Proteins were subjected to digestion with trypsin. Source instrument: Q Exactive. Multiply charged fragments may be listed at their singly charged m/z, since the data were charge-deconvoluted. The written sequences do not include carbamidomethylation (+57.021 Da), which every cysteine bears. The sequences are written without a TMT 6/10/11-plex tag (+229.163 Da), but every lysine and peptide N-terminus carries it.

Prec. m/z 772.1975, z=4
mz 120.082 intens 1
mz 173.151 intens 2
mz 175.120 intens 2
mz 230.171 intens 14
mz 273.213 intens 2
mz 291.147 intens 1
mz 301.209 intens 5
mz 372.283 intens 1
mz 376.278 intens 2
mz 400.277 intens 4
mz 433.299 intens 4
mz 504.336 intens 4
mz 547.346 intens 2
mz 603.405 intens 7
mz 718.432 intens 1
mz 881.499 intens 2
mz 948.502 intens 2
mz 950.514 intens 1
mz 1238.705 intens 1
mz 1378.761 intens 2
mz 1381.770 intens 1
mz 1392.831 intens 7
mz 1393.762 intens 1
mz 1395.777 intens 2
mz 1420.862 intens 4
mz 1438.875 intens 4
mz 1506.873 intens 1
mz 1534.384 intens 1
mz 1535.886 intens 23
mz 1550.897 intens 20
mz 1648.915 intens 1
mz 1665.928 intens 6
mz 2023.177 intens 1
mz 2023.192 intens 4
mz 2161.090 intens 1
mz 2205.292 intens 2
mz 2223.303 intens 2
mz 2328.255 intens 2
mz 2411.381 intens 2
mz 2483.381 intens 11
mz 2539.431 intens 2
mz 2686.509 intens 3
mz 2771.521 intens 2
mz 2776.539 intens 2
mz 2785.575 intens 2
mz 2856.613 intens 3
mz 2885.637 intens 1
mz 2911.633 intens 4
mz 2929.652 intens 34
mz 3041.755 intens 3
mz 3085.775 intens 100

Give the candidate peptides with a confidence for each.
AVFQSTSIKN(+0.98)GTPGKYDVAGK
Assignment confidence: 99%

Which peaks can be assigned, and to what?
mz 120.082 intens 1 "imm(F)"
mz 173.151 intens 2 "?"
mz 175.120 intens 2 "?"
mz 230.171 intens 14 "whole tag"
mz 273.213 intens 2 "a1+"
mz 291.147 intens 1 "?"
mz 301.209 intens 5 "b1+"
mz 372.283 intens 1 "a2+"
mz 376.278 intens 2 "y1+"
mz 400.277 intens 4 "b2+"
mz 433.299 intens 4 "y2+"
mz 504.336 intens 4 "y3+"
mz 547.346 intens 2 "b3+"
mz 603.405 intens 7 "y4+"
mz 718.432 intens 1 "y5+"
mz 881.499 intens 2 "y6+"
mz 948.502 intens 2 "?"
mz 950.514 intens 1 "b7+"
mz 1238.705 intens 1 "?"
mz 1378.761 intens 2 "?"
mz 1381.770 intens 1 "?"
mz 1392.831 intens 7 "y9+"
mz 1393.762 intens 1 "?"
mz 1395.777 intens 2 "?"
mz 1420.862 intens 4 "b9+"
mz 1438.875 intens 4 "?"
mz 1506.873 intens 1 "?"
mz 1534.384 intens 1 "?"
mz 1535.886 intens 23 "b10+"
mz 1550.897 intens 20 "y11+"
mz 1648.915 intens 1 "?"
mz 1665.928 intens 6 "y12+"
mz 2023.177 intens 1 "y13+"
mz 2023.192 intens 4 "?"
mz 2161.090 intens 1 "?"
mz 2205.292 intens 2 "b15+"
mz 2223.303 intens 2 "y15+"
mz 2328.255 intens 2 "?"
mz 2411.381 intens 2 "y17+"
mz 2483.381 intens 11 "b17+"
mz 2539.431 intens 2 "y18+"
mz 2686.509 intens 3 "y19+"
mz 2771.521 intens 2 "?"
mz 2776.539 intens 2 "?"
mz 2785.575 intens 2 "y20+"
mz 2856.613 intens 3 "?"
mz 2885.637 intens 1 "?"
mz 2911.633 intens 4 "?"
mz 2929.652 intens 34 "?"
mz 3041.755 intens 3 "?"
mz 3085.775 intens 100 "precursor+"

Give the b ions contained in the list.
b1, b2, b3, b7, b9, b10, b15 and b17.

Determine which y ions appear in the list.
y1, y2, y3, y4, y5, y6, y9, y11, y12, y13, y15, y17, y18, y19 and y20.